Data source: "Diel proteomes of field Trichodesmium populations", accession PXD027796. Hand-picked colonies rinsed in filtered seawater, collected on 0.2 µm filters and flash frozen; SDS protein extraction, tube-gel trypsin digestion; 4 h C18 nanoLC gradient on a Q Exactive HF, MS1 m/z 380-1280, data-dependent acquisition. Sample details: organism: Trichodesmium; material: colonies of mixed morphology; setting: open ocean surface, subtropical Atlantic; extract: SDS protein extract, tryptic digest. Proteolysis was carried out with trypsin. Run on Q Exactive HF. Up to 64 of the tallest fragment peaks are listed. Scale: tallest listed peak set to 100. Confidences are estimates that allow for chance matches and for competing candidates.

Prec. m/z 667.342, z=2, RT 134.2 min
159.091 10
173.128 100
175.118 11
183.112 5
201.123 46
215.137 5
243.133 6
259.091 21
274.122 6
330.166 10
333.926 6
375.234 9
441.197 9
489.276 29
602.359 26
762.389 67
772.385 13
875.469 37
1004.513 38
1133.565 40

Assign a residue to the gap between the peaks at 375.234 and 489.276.
A gap of 114.042 fits asparagine (N), residue mass 114.043.

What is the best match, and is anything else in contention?
#1 SLEELC[+57.0215]INSIR - 0.99

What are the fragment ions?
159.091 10 ?
173.128 100 a2
175.118 11 y1
183.112 5 b2-H2O
201.123 46 b2
215.137 5 internal LE-CO
243.133 6 internal LE
259.091 21 internal EE
274.122 6 internal LC[+57.0215]
330.166 10 b3
333.926 6 ?
375.234 9 y3
441.197 9 b4-H2O
489.276 29 y4
602.359 26 y5
762.389 67 y6
772.385 13 ?
875.469 37 y7
1004.513 38 y8
1133.565 40 y9

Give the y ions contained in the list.
y1, y3, y4, y5, y6, y7, y8 and y9.